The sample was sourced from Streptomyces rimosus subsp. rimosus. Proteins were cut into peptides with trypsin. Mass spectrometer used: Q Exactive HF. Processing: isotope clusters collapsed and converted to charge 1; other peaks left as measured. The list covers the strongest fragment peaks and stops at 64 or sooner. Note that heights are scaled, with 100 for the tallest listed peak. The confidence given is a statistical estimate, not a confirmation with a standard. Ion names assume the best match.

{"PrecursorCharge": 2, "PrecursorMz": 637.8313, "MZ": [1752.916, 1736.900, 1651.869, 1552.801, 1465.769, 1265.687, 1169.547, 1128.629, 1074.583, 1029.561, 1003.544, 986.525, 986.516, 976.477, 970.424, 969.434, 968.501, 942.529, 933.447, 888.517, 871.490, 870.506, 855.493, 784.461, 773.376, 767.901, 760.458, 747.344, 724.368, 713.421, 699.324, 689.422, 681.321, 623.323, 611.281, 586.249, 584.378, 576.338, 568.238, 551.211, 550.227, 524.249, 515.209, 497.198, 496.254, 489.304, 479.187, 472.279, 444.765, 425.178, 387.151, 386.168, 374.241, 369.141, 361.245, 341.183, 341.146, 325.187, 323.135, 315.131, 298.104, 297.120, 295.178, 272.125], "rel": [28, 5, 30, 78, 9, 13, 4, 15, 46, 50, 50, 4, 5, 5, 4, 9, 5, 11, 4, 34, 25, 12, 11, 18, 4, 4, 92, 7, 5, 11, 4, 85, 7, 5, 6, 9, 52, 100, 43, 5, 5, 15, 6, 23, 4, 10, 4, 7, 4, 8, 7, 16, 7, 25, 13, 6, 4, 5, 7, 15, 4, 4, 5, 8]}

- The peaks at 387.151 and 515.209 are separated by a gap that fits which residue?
  The distance between the peaks is 128.058, which fits the residue mass of glutamine (Q), 128.059.

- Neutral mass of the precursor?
  In daltons, 1273.648, from (m/z − 1.00728) × 2.

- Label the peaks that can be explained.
  361.245 -> y3 +ITK; 489.304 -> y4 +Q; 576.338 -> y5 +S; 689.422 -> y6 +I; 760.458 -> y7 +A; 888.517 -> y8 +Q; 444.765 -> y8^2; 1003.544 -> y9 +D; 1074.583 -> y10 +A; 272.125 -> b3 +EAA; 387.151 -> b4 +D; 515.209 -> b5 +Q; 586.249 -> b6 +A; 472.279 -> y4-NH3; 870.506 -> y8-H2O; 871.490 -> y8-NH3; 986.516 -> y9-NH3; 369.141 -> b4-H2O; 497.198 -> b5-H2O; 568.238 -> b6-H2O; 681.321 -> b7-H2O; 315.131 -> int. ADQ; 386.168 -> int. AADQ

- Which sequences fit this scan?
  1) EAADQAISQITK 0.99

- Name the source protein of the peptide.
  (S)-3-amino-2-methylpropionate transaminase (gabT, A0ABY3YZA6), residues 208 to 219.

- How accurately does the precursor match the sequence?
  By calculation the m/z is 637.8330, which means an error of -2.6 ppm.

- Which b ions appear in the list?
  b3, b4, b5 and b6.